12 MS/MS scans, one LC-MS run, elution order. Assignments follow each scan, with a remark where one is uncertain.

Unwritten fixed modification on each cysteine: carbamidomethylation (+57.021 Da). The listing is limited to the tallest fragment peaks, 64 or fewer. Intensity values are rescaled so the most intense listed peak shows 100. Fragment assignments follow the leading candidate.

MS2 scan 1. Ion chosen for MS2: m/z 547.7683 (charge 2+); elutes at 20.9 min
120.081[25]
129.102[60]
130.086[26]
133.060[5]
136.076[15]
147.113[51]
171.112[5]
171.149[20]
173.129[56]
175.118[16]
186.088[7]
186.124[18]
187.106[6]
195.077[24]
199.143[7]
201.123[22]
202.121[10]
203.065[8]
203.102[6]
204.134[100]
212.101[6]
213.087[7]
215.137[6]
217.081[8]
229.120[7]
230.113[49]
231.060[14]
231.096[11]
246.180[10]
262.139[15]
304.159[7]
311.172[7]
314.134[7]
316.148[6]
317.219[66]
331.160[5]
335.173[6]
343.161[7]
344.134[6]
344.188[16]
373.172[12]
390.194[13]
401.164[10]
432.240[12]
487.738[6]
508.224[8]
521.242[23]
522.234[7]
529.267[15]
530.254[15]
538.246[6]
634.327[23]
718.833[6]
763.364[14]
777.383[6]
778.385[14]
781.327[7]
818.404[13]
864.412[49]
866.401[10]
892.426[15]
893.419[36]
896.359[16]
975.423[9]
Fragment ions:
y1: 147.11
y2: 262.14
y3: 390.19
y4: 521.24
y5: 634.33
y6: 763.36
y7: 864.41
b2: 230.11
b3: 331.16
y1-H2O: 129.10
y1-NH3: 130.09
y3-NH3: 373.17
y8-H2O++: 487.74
b2-H2O: 212.10
b2-NH3: 213.09
b3-NH3: 314.13
a2: 202.12
Proposed sequence: TQTELMQDK with an M+1 precursor (confidence 99%)

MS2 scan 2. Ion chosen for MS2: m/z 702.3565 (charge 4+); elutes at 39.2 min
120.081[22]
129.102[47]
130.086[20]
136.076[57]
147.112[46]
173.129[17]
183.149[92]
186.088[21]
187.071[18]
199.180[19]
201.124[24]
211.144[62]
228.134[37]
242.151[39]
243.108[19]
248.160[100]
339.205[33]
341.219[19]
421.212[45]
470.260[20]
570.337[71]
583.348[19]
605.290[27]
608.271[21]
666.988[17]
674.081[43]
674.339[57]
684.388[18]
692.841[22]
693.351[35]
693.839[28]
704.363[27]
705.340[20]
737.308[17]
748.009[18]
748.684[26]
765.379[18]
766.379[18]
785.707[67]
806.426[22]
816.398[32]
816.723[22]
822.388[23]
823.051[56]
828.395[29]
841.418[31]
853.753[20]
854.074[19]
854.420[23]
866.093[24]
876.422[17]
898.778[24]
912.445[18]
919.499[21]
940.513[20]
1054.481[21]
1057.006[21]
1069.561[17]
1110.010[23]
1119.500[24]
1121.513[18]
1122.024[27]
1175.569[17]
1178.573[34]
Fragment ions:
y1: 147.11
y2: 248.16
y5: 605.29
y6: 704.36
y7: 841.42
y7++: 421.21
y8: 912.45
b2: 211.14
y1-H2O: 129.10
y1-NH3: 130.09
a2: 183.15
PLQ internal: 339.21
Proposed sequence: LPLQIEDASRPENDDSLAHVNQDTK with an M+1 precursor (confidence 80%); LPLQIEDASRPEN[Deamidated]DDSLAHVNQDTK (confidence 10%)
A deamidated peptide is hard to tell from a heavier isotope of the unmodified one.

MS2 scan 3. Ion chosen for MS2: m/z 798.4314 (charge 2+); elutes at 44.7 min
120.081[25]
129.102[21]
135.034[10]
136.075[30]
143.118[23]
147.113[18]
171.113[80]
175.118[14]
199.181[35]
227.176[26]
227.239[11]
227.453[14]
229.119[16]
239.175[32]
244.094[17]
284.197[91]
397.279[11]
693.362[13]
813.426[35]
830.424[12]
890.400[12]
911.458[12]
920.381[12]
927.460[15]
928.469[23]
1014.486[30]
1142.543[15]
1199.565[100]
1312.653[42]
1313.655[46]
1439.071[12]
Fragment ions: none made
Proposed sequence: unidentified

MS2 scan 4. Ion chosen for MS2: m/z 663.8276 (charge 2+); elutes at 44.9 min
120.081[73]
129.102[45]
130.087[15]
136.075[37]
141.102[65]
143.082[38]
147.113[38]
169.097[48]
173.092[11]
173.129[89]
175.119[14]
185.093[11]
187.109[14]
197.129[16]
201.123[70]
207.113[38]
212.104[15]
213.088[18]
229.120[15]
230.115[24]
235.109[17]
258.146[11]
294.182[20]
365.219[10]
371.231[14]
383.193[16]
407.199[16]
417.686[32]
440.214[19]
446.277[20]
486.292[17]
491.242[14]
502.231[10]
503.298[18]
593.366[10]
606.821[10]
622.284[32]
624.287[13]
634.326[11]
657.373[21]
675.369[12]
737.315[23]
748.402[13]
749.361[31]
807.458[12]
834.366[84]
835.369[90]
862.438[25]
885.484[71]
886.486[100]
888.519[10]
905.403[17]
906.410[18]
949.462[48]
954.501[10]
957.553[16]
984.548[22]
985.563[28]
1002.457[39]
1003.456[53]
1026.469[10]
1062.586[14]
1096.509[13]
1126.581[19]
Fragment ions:
y1: 147.11
y3: 407.20
y5: 634.33
y6: 749.36
y7: 862.44
y8: 949.46
b2: 143.08
b3: 230.12
y1-H2O: 129.10
y1-NH3: 130.09
y2-H2O: 258.15
b3-H2O: 212.10
F immonium: 120.08
Proposed sequence: AASFSLDQVMEK with an M+1 precursor (confidence 99%)

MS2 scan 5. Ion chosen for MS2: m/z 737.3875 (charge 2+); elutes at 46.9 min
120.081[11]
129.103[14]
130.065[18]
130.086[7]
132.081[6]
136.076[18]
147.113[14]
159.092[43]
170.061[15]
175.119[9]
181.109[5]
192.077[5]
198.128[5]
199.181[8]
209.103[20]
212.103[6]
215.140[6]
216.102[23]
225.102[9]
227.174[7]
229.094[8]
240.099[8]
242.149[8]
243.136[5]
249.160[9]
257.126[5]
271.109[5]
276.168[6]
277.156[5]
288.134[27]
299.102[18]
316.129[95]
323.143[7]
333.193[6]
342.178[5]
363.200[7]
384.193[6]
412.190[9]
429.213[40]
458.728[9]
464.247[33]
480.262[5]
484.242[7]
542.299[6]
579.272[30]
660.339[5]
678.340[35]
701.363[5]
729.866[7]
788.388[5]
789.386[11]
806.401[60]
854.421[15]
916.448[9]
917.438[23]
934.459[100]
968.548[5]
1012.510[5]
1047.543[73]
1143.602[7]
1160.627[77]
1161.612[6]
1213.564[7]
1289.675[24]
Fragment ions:
y1: 147.11
y2: 333.19
y3: 480.26
y11++: 701.36
b2: 209.10
b3: 323.14
y1-H2O: 129.10
y1-NH3: 130.09
a2: 181.11
F immonium: 120.08
W immonium: 159.09
Proposed sequence: AHNLTEDVIFWK with an M+1 precursor (confidence 75%)

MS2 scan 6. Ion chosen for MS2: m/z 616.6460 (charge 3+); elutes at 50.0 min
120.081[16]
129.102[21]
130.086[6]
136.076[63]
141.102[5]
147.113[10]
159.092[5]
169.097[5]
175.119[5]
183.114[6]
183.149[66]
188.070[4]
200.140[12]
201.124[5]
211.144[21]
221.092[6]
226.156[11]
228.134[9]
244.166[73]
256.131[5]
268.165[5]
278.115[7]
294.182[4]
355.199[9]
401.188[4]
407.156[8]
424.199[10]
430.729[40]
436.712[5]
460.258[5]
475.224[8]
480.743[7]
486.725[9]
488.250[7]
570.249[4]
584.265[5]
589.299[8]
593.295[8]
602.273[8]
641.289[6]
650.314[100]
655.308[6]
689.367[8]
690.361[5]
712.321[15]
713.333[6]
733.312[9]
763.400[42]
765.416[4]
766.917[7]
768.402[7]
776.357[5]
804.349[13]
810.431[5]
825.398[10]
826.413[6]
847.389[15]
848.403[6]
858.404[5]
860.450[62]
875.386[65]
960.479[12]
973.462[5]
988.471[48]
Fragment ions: none made
Proposed sequence: no peptide assigned

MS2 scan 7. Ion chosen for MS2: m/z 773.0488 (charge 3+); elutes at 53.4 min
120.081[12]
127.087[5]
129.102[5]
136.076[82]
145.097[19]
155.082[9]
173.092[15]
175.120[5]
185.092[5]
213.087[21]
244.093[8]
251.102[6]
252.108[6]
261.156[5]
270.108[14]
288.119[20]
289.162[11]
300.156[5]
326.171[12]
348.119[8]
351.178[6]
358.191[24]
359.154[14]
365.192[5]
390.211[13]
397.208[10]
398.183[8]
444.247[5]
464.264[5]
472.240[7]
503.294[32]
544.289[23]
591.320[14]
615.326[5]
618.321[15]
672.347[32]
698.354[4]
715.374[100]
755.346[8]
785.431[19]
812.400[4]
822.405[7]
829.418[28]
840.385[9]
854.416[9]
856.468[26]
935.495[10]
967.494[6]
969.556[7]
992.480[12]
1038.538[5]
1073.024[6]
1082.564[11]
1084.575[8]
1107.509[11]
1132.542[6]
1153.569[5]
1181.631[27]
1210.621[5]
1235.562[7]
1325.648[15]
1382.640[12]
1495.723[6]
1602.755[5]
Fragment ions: none made
Proposed sequence: none found

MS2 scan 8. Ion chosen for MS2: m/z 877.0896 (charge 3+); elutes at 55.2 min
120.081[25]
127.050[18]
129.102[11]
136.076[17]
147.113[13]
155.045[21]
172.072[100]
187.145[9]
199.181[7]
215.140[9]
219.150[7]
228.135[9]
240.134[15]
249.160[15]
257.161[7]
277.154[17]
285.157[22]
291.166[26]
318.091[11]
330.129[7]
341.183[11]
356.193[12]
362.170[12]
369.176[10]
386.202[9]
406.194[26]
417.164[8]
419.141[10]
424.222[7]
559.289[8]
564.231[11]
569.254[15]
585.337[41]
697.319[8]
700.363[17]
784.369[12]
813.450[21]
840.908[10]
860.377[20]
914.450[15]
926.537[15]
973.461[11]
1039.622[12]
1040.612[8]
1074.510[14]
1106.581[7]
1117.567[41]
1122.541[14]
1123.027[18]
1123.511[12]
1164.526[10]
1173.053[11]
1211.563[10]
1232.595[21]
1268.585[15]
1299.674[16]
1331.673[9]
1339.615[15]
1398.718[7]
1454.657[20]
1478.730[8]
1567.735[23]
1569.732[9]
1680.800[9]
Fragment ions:
y1: 147.11
y3: 291.17
y20++: 1122.54
y21++: 1173.05
b2: 172.07
b3: 285.16
b4: 386.20
y1-H2O: 129.10
b2-NH3: 155.05
b4-NH3: 369.18
a3: 257.16
SDD internal: 318.09
DDV internal: 330.13
DVF internal: 362.17
SDDV internal: 417.16
TSDD internal: 419.14
F immonium: 120.08
Y immonium: 136.08
Proposed sequence: GNLTSDDVFIIDAGE[Dehydrated]KIYQYNGSK (confidence 20%); GNLTSDDVFIID[Dehydrated]AGEKIYQYNGSK (confidence 5%)
The peaks do not settle the modification site.

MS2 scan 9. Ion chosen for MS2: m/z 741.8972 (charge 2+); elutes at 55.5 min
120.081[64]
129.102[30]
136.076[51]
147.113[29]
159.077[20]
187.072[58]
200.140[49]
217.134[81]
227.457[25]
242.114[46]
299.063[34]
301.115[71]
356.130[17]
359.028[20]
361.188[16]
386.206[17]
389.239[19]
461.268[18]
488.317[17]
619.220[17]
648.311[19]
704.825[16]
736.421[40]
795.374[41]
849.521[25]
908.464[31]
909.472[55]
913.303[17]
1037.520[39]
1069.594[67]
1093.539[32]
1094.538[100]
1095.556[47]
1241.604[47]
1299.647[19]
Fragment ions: none made
Proposed sequence: not identified

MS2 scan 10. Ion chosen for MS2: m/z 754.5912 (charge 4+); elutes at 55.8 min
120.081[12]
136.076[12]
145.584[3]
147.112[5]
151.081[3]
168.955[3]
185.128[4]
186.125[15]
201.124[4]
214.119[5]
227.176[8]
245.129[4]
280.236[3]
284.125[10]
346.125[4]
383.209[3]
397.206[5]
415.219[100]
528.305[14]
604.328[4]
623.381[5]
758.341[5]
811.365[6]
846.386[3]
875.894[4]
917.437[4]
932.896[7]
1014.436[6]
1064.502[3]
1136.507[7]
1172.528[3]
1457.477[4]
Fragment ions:
y7: 846.39
y8: 917.44
y9: 1064.50
y14++: 811.37
y15++: 875.89
y16++: 932.90
y17++: 1014.44
y19++: 1136.51
b2: 214.12
a2: 186.13
TN[Deamidated]E internal: 346.13
F immonium: 120.08
Y immonium: 136.08
Proposed sequence: NVTN[Deamidated]ELAPFYNEAEGYHFAFHDNTGR with an M+1 precursor (confidence 60%); NVTNELAPFYNEAEGYHFAFHDNTGR with an M+2 precursor (confidence 25%)
A deamidated peptide is hard to tell from a heavier isotope of the unmodified one.

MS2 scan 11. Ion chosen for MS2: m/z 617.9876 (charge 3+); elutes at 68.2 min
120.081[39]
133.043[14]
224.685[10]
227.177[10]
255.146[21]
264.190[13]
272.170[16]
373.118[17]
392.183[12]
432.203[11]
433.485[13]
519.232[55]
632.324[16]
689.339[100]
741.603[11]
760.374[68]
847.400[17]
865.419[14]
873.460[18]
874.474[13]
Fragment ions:
y2: 272.17
y3: 432.20
y4: 519.23
y5: 632.32
y6: 689.34
y7: 760.37
y8: 873.46
b7: 865.42
y2-NH3: 255.15
b3-H2O: 373.12
b7-H2O: 847.40
LL internal: 227.18
F immonium: 120.08
C(cam) immonium: 133.04
Proposed sequence: ETCLLTFLLAGISCPR with an M+1 precursor (confidence 99%)

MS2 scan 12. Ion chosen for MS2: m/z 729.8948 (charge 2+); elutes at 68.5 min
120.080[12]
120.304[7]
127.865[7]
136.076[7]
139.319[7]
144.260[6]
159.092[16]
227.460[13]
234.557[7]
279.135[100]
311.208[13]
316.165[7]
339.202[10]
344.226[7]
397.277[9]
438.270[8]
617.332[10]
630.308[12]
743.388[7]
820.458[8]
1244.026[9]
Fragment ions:
y2: 279.14
y6: 617.33
b3: 316.17
b5: 630.31
b6: 743.39
PAGL internal: 339.20
QIVP internal: 438.27
Y immonium: 136.08
W immonium: 159.09
Proposed sequence: AMLWQIVPAGLPY (confidence 90%)

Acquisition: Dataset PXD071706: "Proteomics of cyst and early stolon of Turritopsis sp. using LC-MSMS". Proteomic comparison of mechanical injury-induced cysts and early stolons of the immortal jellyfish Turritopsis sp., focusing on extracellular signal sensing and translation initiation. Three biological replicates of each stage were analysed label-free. Sample details: organism: Turritopsis sp; material: early stolon; treatment: mechanical injury. Enzyme used for proteolysis: trypsin. MS/MS on LTQ Orbitrap, fragmentation by HCD.